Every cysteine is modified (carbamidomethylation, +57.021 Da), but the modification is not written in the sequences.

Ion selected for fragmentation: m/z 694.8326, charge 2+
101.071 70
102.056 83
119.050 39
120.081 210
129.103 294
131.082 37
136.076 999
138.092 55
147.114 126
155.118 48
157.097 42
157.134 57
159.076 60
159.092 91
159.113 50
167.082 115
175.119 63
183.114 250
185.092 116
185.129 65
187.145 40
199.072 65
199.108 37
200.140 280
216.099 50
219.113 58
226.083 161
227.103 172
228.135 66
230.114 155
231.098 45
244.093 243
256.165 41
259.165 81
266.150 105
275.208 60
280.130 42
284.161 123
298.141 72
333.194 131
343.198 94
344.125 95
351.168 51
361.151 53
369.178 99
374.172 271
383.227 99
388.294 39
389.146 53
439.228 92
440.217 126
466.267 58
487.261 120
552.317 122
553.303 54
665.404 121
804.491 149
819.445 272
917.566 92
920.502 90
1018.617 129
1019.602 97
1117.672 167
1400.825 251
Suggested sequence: ENYYPEFLWK (confidence 90%)
Modifications: none
Mass error: +4.2 ppm
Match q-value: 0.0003
Protein match: Nucleotidyl transferase domain-containing protein (HMPREF9195_01966, A0AA87TEI5)
Location: 296-305
Stretches of unproven order: E1-N2, P5-L8
Assignments: {"a1": 102.056, "immonium F": 120.081, "y1-18": 129.103, "immonium Y": 136.076, "y1": 147.114, "immonium W": 159.092, "a2": 216.099, "b2-18": 226.083, "b2": 244.093, "y2": 333.194, "int. PEF": 374.172, "b3-18": 389.146, "y6": 819.445}

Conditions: Conditions of this sample: material: cell pellet. Proteins were proteolysed with trypsin. For these measurements the instrument was Q Exactive.